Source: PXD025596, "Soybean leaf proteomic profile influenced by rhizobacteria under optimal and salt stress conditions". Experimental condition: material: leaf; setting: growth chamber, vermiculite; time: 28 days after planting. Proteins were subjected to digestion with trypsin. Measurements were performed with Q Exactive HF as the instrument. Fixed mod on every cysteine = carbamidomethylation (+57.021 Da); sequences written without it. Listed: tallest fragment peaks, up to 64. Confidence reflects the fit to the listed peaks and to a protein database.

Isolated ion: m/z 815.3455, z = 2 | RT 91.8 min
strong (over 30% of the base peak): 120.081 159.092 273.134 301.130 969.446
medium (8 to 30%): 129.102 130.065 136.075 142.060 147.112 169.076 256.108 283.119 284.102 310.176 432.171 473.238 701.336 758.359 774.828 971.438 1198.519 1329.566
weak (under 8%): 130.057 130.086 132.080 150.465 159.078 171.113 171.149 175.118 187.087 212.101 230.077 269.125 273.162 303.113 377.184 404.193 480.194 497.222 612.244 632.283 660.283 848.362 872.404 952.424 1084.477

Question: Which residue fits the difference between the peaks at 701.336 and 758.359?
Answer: Subtraction gives 57.023, which matches the residue mass of glycine (G) (57.021).

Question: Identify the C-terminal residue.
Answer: The residue is lysine (K).

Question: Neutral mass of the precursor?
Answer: Computed: 1628.676 Da. Method: (m/z − 1.00728) × 2.

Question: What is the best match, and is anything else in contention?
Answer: NWMNDPNGPMYYK (prob. 0.99)

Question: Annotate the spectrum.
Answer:
- y1 +K, 147.112
- y2 +Y, 310.176
- y3 +Y, 473.238
- y5 +PM, 701.336
- y6 +G, 758.359
- y7 +N, 872.404
- y8 +P, 969.446
- y9 +D, 1084.477
- y10 +N, 1198.519
- y11 +M, 1329.566
- b2 +NW, 301.130
- b3 +M, 432.171
- y1-H2O, 129.102
- y1-NH3, 130.086
- y8-NH3, 952.424
- b2-H2O, 283.119
- b2-NH3, 284.102
- a2, 273.134
- internal PN, 212.101
- internal ND, 230.077
- internal PNG, 269.125
- internal PNGPM, 497.222
- internal PNGPMY, 660.283
- imm(Y), 136.075
- imm(W), 159.092

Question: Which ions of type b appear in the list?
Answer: b2 and b3.

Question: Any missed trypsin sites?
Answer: None were missed.